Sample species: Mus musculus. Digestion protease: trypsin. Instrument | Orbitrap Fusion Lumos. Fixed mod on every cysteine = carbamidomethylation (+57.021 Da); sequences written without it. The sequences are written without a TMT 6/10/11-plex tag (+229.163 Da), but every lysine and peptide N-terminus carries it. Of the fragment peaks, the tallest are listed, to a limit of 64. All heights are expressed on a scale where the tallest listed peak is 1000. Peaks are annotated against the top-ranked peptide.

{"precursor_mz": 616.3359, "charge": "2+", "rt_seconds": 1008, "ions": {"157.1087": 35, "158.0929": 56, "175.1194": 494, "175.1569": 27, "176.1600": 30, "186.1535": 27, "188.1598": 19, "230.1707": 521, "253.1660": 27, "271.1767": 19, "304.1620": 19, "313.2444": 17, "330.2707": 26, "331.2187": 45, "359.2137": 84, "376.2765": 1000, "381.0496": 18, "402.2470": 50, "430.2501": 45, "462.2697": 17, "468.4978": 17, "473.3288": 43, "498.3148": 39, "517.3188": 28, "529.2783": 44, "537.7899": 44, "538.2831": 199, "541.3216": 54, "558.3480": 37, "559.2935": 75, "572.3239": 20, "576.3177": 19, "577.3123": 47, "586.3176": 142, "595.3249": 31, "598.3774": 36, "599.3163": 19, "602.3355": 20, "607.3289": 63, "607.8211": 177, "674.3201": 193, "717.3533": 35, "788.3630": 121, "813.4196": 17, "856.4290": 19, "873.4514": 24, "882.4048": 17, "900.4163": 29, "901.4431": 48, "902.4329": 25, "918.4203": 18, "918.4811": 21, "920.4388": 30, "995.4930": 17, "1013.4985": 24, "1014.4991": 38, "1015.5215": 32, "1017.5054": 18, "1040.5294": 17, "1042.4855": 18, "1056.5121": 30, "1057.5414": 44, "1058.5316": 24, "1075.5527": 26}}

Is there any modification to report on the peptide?
No reportable modification.

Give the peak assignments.
230.1707: whole tag
175.1194: y1
674.3201: b4
607.8211: parent-NH3++
788.3630: b5
359.2137: b1
559.2935: b3
607.3289: parent-H2O++
158.0929: y1-NH3
541.3216: y4-NH3
901.4431: b6
331.2187: y2
430.2501: b2
529.2783: b7++
1057.5414: b7
558.3480: y4
157.1087: y1-H2O
873.4514: y7
856.4290: y7-NH3
1040.5294: b7-NH3

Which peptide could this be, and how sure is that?
EAEDNLRR
Probability correct: 0.99

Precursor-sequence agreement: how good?
m/z (calc) = 616.3333; error = +4.3 ppm.